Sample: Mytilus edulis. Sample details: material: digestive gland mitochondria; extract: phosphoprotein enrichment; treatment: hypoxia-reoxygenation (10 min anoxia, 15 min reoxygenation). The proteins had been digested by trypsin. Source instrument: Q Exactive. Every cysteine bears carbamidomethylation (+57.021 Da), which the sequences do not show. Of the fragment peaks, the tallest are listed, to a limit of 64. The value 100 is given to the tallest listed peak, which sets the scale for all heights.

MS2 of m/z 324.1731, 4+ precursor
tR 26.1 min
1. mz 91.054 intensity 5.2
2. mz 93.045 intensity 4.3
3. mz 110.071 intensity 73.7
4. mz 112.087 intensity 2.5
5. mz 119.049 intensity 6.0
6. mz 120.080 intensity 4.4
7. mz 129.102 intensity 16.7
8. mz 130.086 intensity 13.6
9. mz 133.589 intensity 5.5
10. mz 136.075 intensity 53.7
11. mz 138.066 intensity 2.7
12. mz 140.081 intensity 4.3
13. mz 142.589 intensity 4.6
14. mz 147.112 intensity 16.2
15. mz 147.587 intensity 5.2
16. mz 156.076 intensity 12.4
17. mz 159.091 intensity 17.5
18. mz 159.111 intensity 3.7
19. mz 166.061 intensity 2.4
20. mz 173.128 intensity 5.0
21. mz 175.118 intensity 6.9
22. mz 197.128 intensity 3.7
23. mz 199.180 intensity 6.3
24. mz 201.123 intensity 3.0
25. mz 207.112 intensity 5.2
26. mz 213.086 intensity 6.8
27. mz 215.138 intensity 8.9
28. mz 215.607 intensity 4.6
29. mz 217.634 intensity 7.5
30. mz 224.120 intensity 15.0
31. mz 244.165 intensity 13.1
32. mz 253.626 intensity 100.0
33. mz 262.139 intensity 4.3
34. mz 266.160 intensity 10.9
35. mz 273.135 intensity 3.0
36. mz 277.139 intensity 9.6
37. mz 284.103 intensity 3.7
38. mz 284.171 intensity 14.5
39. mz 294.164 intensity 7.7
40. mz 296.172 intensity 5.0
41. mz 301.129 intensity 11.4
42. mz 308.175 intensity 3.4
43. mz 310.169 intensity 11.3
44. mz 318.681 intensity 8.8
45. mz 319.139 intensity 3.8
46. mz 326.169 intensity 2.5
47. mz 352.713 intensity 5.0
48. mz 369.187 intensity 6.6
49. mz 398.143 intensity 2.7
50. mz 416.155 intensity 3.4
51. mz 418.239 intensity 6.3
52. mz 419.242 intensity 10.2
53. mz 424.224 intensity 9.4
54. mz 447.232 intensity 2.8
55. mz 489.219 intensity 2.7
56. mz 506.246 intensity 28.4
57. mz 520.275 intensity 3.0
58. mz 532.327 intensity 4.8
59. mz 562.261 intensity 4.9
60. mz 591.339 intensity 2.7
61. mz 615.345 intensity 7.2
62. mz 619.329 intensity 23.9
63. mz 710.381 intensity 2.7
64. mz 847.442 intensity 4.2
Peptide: HRPDLIDYHK
Chance of being right: 99%
Mods: none; Elemental formula: C58H88N18O16; Monoisotopic mass: 1292.6626 Da; Explained intensity: 71%; Bonds covered: 7 of 9; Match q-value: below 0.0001; From protein: F-actin cross-linking protein (MEDL_7186, A0A8S3Q5J1); Protein positions: 183-192; Species: Mytilus edulis; Measured neutral mass: 1292.663 Da; Order taken from the database: H1-R2, P3-D4
Labelled peaks:
* 110.071 = imm. H
* 112.087 = imm. R-NH3
* 129.102 = y1-H2O
* 130.086 = y1-NH3
* 136.075 = imm. Y
* 142.589 = y2++
* 147.112 = y1
* 147.587 = b2++
* 207.112 = b5+++
* 213.086 = internal PD
* 215.607 = y3-NH3++
* 224.120 = y3++
* 253.626 = b4++
* 266.160 = y2-H2O
* 273.135 = internal YH-CO
* 277.139 = b2-NH3
* 284.171 = y2
* 294.164 = b2
* 301.129 = internal YH
* 310.169 = b5++
* 326.169 = internal PDL
* 369.187 = internal RPD
* 416.155 = internal DYH
* 424.224 = b7++
* 447.232 = y3
* 489.219 = b4-NH3
* 506.246 = b4
* 562.261 = y4
* 591.339 = a5
* 619.329 = b5
* 847.442 = b7